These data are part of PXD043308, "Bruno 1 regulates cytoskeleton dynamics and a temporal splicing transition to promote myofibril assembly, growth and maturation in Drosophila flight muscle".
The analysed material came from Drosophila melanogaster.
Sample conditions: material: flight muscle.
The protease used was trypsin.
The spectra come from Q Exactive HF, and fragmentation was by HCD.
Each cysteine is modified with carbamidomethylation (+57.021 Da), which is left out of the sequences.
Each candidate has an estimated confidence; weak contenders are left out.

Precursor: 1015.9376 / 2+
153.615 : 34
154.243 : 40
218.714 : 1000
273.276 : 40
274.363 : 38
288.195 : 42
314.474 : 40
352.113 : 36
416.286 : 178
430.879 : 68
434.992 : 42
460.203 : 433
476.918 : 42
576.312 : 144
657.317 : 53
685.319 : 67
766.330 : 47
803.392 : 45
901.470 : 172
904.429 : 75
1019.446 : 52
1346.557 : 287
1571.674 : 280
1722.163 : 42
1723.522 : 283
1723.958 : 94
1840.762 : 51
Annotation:
y8	904.429
y9	1019.446
y12	1346.557
y14	1571.674
b4	460.203
b6	685.319
a6	657.317
Putative IDs:
1) KTDDPQPDDDLGAEEEEK [60%]
Observed mass: 2029.861 Da